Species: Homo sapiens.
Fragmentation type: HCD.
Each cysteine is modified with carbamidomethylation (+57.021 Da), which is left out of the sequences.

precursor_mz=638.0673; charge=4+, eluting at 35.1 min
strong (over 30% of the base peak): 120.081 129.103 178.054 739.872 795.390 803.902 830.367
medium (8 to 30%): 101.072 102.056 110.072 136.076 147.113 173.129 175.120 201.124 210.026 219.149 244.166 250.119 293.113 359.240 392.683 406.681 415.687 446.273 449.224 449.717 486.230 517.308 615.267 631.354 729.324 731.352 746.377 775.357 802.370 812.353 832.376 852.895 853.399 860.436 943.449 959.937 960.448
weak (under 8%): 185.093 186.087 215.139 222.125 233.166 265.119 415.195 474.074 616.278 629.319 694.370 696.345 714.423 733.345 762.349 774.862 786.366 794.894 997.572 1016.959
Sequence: REEAENTLQSFRQDVDNASLAR [secure]
Mods: none
Chemical formula: C104H169N35O40
Calculated monoisotopic mass: 2548.2266 Da
Precursor error: +5.3 ppm
Matched intensity: 67%
Taxon: Homo sapiens
Order not shown by the fragments: R1-E3, F11-R12, L20-A21
Ion assignments: 101.072 (imm. Q), 102.056 (imm. E), 120.081 (imm. F), 173.129 (int SL-CO), 175.120 (y1), 186.087 (int NA), 201.124 (int SL), 215.139 (int TL), 359.240 (y3), 406.681 (b7-H2O^2), 415.195 (b3), 415.687 (b7^2), 446.273 (y4), 486.230 (b4), 517.308 (y5), 615.267 (b5), 631.354 (y6), 696.345 (y12^2), 729.324 (b6), 731.352 (b12^2), 739.872 (y13^2), 746.377 (y7), 794.894 (y14-H2O^2), 795.390 (b13^2), 802.370 (a7), 803.902 (y14^2), 812.353 (b7-H2O), 830.367 (b7), 852.895 (b14^2), 853.399 (b14^2 isotope), 860.436 (y15^2), 943.449 (b8), 959.937 (b16^2), 1016.959 (b17^2)